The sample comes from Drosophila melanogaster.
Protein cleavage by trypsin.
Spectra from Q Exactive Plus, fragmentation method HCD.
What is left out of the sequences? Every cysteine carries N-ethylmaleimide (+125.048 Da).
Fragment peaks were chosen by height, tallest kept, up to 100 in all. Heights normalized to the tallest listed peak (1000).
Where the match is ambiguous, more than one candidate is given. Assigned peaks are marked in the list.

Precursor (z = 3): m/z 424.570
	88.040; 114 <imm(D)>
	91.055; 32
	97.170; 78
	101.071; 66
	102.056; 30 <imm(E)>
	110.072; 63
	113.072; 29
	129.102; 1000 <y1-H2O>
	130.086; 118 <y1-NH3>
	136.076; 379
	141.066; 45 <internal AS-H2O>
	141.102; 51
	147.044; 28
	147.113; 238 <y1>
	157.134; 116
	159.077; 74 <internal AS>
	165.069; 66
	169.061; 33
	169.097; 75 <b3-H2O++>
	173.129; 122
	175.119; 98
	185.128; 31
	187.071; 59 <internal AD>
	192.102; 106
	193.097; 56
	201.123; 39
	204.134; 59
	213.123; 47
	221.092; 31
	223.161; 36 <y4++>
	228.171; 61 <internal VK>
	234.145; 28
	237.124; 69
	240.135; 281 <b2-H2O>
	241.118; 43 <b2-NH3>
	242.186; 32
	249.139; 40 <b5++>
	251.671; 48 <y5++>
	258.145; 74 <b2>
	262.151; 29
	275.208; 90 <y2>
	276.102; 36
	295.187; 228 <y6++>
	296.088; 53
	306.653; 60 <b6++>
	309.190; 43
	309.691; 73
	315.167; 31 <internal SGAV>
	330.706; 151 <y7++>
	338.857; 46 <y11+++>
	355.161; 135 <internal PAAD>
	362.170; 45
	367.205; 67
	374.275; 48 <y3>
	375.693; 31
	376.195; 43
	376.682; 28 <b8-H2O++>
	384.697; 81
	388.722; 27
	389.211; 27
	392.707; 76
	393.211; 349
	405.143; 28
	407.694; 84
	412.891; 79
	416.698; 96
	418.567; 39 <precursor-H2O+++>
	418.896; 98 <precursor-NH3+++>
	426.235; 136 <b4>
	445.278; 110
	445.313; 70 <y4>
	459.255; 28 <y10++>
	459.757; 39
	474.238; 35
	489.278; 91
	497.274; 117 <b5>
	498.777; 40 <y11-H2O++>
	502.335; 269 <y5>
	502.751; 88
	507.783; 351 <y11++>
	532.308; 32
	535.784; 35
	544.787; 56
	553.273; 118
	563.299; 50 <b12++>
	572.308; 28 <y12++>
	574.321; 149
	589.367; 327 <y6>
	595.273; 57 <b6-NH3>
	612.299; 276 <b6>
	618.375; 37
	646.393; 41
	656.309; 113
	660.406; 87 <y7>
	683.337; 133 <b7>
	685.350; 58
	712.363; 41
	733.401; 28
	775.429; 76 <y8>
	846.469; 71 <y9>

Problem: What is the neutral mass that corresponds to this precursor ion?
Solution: Multiplying (m/z − 1.00728) by 3 gives a neutral mass of 1270.688 Da.

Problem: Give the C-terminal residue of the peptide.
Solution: Lysine [K].

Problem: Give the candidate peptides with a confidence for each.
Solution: KEPAADASGAVKK
P(correct): 0.99